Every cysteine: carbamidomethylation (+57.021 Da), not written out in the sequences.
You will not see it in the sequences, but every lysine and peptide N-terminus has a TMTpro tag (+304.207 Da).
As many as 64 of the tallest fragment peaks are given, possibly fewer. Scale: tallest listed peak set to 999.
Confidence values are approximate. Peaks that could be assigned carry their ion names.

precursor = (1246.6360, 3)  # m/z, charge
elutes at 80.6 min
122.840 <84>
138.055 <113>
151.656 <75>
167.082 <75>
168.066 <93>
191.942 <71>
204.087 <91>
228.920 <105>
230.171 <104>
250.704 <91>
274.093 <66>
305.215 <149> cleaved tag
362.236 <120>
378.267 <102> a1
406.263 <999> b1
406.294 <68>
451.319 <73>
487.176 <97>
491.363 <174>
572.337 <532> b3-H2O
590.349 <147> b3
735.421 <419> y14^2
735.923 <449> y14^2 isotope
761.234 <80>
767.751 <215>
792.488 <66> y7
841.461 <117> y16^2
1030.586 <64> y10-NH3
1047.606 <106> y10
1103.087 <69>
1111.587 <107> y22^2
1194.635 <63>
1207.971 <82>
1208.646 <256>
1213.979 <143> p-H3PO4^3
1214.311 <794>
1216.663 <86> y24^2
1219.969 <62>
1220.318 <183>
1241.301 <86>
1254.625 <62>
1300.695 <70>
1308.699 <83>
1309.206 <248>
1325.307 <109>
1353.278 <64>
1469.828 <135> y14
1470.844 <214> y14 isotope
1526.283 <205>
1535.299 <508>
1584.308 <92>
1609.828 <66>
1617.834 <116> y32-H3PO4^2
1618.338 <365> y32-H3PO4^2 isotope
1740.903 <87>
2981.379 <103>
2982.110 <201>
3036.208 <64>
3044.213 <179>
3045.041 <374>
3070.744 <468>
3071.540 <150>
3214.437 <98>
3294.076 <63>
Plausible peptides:
1. TPSPPEEPS[Phospho]PLPSPTASPN[Deamidated]HTLAPASPAPVRPR (confidence 0.90)
Elemental formula: C156[13C]7H259N42[15N]2O54P; Monoisotopic mass: 3736.8786 Da; Precursor error: +2.0 ppm; Bond coverage: 8 of 32; Order taken from the database: P2-S3, P4-S9, P10-L11, P12-S17, P18-N19, H20-A23, P24-S26, P27-R33

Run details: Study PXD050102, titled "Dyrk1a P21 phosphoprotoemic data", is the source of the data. Sampled organism(s): Mus musculus. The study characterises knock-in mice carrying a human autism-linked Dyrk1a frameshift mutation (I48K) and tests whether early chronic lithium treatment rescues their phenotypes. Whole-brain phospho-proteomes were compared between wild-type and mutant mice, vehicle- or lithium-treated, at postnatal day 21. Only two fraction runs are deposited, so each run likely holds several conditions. Sample details: material: whole brain; time: postnatal day 21; extract: phosphopeptide immunoaffinity enrichment. For digestion, trypsin was used. Run on Orbitrap Fusion, fragmented with HCD.